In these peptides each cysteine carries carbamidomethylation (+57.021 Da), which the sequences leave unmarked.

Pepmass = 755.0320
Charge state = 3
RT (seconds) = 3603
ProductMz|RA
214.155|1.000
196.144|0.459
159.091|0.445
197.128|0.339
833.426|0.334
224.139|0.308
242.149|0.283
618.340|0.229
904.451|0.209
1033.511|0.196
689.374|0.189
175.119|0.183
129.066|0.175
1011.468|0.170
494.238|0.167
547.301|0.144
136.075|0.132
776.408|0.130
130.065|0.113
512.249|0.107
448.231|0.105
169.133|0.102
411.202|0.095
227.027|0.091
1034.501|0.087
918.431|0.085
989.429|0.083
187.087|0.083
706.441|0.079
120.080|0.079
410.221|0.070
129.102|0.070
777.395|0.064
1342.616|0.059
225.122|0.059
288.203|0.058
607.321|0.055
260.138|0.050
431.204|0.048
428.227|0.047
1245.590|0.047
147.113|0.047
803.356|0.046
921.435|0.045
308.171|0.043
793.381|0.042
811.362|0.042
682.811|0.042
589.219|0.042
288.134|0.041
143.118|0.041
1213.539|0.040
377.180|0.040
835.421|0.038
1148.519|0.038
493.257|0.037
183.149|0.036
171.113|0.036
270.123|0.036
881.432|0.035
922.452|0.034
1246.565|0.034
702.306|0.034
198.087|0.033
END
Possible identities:
1) QIWTLEQPPDEAGSAAVCLR + a sodium ion in place of a proton (+21.982 Da) (site open) (prob. 90%)
Source protein: Fascin (FSCN1, Q16658)
Taxon: Homo sapiens
Precursor neutral mass: 2262.074 Da
Fragment ions:
internal AG: 129.066
internal AV-28: 143.118
imm W: 159.091
internal AV: 171.113
y1: 175.119
a2: 214.155
b2-18: 224.139
b2-17: 225.122
b2: 242.149
internal WT-28: 260.138
internal WT-18: 270.123
internal WT: 288.134
y2: 288.203
b3-18: 410.221
b3-17: 411.202
b3: 428.227
y3-17: 431.204
y3: 448.231
b4-17: 512.249
y4: 547.301
y5: 618.340
y6: 689.374
y7: 776.408
b6: 793.381
y15(2+): 811.362
y8: 833.426
y9: 904.451
y17(2+): 918.431
b7: 921.435
y18(2+): 1011.468
y10: 1033.511
y11: 1148.519
b10-17: 1213.539
y12: 1245.590
y13: 1342.616

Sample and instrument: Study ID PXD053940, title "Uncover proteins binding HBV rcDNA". The analysed material came from Homo sapiens. Sample details: strain: HepG2-NTCP-K7; material: cell extract; time: 5 min; extract: streptavidin bead pull-down, urea elution. Proteolytic enzyme: trypsin. Fragment spectra were generated by HCD and measured on Orbitrap Exploris 480.